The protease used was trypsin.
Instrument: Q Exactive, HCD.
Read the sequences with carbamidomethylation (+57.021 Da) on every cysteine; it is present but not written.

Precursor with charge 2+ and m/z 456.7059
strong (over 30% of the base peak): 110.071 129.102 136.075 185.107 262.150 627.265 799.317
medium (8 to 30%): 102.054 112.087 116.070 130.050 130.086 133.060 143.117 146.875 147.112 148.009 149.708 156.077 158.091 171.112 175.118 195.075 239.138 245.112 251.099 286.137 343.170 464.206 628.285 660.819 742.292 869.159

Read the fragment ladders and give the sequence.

The 2+ precursor ion, m/z 456.7059, has neutral mass 911.397 Da.

y series, reading in from the C-terminus, initial value water plus a proton (19.018):
y1 175.118: +156.100 = R
y2 262.150: +87.032 = S
y4 464.206: +202.056 = a gap consistent with D + S
y5 627.265: +163.059 = Y
y6 742.292: +115.027 = D
y7 799.317: +57.025 = G
From the last y ion up to MH+: 113.09 = L/I

b fragments, read from the N-terminus, starting with one proton (1.007):
b2 171.112: +170.105 = a gap consistent with A + V, or G + L/I
b3 286.137: +115.025 = D

From these steps alone: LGDY[202.056]SR. L = Leu or Ile.

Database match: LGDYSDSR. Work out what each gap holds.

SD accounts for the 202.056 gap (calc. 202.059).
Calculated mass 911.398 Da; observed 911.397 Da.

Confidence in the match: 0.99
Fragment matches: R-NH3 immonium 112.09 | Y immonium 136.08 | a2 143.12 | y1-NH3 158.09 | b2 171.11 | y1 175.12 | int. YS 251.10 | y2 262.15 | b3 286.14 | y4 464.21 | y5 627.27 | y6 742.29 | y7 799.32